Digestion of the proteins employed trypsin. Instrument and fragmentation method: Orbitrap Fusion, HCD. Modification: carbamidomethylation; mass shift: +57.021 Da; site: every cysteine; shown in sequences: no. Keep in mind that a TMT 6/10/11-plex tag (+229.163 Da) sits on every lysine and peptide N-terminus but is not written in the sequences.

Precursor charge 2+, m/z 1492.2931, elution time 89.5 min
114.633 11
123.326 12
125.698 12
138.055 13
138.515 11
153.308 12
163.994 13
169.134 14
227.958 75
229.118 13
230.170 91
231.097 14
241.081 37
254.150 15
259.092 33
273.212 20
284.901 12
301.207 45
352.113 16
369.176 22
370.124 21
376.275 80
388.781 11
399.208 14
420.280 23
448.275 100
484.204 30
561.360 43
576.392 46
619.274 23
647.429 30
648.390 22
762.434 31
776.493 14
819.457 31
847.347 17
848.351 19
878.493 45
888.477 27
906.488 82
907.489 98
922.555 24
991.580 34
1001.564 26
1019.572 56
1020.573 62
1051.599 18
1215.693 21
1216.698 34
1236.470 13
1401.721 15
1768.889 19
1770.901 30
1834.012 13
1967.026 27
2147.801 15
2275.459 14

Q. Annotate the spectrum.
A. 376.275: y1 +K, 576.392: y3 +TV, 647.429: y4 +A, 922.555: y6 +FQ, 1051.599: y7 +E, 1768.889: y14, 301.207: b1 +A, 448.275: b2 +F, 561.360: b3 +L, 648.390: b4 +S, 762.434: b5 +N, 819.457: b6 +G, 906.488: b7 +S, 1019.572: b8 +L, 1215.693: b10 +PV, 888.477: b7-H2O, 1001.564: b8-H2O, 273.212: a1, 420.280: a2, 878.493: a7, 991.580: a8, 254.150: internal-VPG, 369.176: internal-PGVD, 484.204: internal-PGVDD, 230.170: tag ion, 1020.573: b8 13C

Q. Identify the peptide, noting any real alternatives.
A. AFLSNGSLPVPGVDDYAEFQATVK [99%]

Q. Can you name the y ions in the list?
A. y1, y3, y4, y6, y7 and y14.

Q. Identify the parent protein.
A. Myosin heavy chain, non-muscle (zip, Q99323), residues 400 to 423 (shared; other genes: 2).

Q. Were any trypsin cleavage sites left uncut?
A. None present.